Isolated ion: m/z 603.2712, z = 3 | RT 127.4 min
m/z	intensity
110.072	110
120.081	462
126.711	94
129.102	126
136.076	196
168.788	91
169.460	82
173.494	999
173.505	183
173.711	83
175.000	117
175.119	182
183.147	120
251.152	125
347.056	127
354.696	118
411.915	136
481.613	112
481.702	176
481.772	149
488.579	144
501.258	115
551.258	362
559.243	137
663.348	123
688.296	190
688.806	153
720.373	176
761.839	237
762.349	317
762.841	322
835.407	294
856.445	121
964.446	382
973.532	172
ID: DGLFC(+58.01)LHEN(+0.98)GC(+58.01)ITLR (prob. 99%)
Theoretical neutral mass: 1806.7917 Da
Backbone bonds with an ion: 8 of 14
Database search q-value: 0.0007
From protein: WD repeat-containing protein 11 (WDR11, Q9BZH6)
Location: 301-315
Observed mass: 1806.792 Da
Fragment assignments: 110.072 = imm. H; 120.081 = imm. F; 175.119 = y1; 551.258 = y9^2; 663.348 = y5; 688.296 = y11^2; 720.373 = y6; 761.839 = y12^2; 835.407 = y7; 964.446 = y8

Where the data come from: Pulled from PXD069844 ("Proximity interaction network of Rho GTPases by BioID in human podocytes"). Species: Homo sapiens. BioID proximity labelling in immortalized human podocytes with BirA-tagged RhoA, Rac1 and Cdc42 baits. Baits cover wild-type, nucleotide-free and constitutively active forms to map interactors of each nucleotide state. Experimental condition: material: immortalized podocytes, streptavidin pulldown; treatment: BioID bait Cdc42; genotype: wild type. Digest: trypsin. Acquisition was done on Orbitrap Fusion.